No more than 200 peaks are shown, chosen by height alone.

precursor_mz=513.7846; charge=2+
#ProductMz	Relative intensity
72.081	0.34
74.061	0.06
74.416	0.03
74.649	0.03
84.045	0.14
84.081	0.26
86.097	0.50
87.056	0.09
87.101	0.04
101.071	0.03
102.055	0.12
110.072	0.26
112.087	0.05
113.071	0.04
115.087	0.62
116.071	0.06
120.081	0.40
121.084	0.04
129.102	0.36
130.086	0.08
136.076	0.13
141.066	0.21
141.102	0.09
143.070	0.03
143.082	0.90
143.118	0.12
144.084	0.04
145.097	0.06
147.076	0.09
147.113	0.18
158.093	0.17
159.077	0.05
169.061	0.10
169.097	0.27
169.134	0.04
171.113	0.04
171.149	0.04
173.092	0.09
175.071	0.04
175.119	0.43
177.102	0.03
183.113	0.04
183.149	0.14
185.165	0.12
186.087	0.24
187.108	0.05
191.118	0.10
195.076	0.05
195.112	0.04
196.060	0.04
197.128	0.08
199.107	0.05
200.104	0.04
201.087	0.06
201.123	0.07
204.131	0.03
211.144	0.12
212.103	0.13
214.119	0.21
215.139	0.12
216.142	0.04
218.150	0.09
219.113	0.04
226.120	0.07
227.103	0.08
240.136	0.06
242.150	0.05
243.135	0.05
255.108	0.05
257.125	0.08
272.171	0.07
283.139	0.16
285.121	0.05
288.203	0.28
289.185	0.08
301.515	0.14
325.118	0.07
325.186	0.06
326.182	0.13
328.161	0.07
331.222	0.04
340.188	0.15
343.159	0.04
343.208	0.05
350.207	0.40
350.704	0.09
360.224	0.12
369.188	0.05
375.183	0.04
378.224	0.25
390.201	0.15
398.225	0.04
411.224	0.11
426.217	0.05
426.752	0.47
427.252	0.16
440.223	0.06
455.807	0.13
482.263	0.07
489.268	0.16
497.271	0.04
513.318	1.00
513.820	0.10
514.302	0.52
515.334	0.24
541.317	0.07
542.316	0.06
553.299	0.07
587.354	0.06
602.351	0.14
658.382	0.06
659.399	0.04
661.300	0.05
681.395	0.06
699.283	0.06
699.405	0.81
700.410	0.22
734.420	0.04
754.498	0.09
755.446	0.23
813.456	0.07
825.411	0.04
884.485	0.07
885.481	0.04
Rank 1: AAANPLEAAAK, probability 99%
Mods: none; Molecular formula: C44H75N13O15; Calculated monoisotopic mass: 1025.5506 Da; Precursor mass error: +4.0 ppm; Explained intensity: 40%; Backbone bonds with an ion: 9 of 10; From protein: Succinate--CoA ligase [ADP-forming] subunit beta (sucC, A0ABY6IA98); Measured neutral mass: 1025.555 Da
Fragment annotation:
* 84.05 = immonium E-H2O
* 84.08 = immonium K-NH3
* 86.10 = immonium L/I
* 87.06 = immonium N
* 87.10 = immonium L/I isotope
* 102.06 = immonium E
* 115.09 = a2
* 129.10 = y1-H2O
* 130.09 = y1-NH3
* 143.08 = b2
* 144.08 = b2 isotope
* 147.11 = y1
* 201.12 = y2-NH3
* 214.12 = b3
* 218.15 = y2
* 257.13 = int(AAN)
* 283.14 = int(ANP)
* 289.19 = y3
* 325.19 = int(NPL)
* 328.16 = b4
* 340.19 = int(PLE)
* 343.16 = int(EAAA)
* 350.21 = y7 2+
* 350.70 = y7 2+ isotope
* 360.22 = y4
* 398.23 = y8-H2O 2+
* 411.22 = int(PLEA)
* 482.26 = int(PLEAA)
* 489.27 = y5
* 553.30 = int(PLEAAA)
* 602.35 = y6
* 681.40 = y7-H2O
* 699.41 = y7
* 700.41 = y7 isotope
* 884.49 = y9
* 885.48 = y9 isotope

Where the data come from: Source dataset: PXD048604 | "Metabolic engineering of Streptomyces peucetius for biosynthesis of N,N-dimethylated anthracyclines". The sample was taken from Streptomyces peucetius subsp. caesius. Digest: trypsin. The spectra come from Q Exactive HF, and fragmentation was by HCD.